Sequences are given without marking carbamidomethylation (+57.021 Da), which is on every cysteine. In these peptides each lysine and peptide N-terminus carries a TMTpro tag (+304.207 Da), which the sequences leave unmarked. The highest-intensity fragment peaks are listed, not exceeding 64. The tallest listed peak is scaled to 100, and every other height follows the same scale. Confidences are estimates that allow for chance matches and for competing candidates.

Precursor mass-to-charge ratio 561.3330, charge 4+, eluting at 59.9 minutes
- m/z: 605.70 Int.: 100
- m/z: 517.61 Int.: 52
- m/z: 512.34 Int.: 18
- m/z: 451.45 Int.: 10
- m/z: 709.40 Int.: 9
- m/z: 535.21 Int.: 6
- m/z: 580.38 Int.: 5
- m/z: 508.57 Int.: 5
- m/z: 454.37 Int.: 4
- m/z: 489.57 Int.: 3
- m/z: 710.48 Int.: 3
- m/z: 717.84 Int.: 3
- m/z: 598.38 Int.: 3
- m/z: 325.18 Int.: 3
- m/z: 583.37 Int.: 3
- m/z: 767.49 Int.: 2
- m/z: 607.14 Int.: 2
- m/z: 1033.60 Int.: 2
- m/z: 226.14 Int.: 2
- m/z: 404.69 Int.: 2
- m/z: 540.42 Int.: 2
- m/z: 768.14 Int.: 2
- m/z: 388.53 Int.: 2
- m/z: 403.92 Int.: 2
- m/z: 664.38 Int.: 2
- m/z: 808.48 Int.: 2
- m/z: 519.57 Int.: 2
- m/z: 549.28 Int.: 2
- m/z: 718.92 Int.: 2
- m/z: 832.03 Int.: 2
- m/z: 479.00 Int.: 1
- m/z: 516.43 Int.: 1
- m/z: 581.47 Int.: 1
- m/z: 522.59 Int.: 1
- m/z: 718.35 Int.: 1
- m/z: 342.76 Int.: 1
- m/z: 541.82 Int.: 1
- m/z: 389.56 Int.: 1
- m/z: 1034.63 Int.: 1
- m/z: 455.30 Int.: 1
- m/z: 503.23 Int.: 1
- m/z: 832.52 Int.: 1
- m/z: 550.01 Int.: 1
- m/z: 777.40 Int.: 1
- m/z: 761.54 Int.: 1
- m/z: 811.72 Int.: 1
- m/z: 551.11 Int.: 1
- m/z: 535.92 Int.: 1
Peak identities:
- 451.45: y1
- 226.14: y1 2+
- 580.38: y2
- 709.40: y3
- 404.69: y4 2+
- 1033.60: y6
- 517.61: y6 2+
- 535.21: b2
- 605.70: b5 2+
- 717.84: b7 2+
- 767.49: b8 2+
- 581.47: y2 M+1
- 710.48: y3 M+1
- 1034.63: y6 M+1
ID: TEELKPQVEEK
Confidence in the match: 0.99
Alternative assignments: none in contention
PTMs: only the fixed ones; Monoisotopic mass: 2241.3038 Da; Mass error: -0.4 ppm; Matched intensity: 72%; Bonds covered: 6 of 10; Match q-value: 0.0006; Neutral mass: 2241.303 Da; Order not fixed by the main ion series: T1-E2, E3-K5, P6-Q7

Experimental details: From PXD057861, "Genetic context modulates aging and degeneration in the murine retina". organism=Mus musculus. The sample: material: retina; mixed conditions: nine mouse strains at 4, 12 and 18 months, both sexes, plus pooled carrier channel. Digestion protease: trypsin. Spectra were recorded on Orbitrap Eclipse using CID fragmentation. Fragment m/z values are accurate only to about 0.5.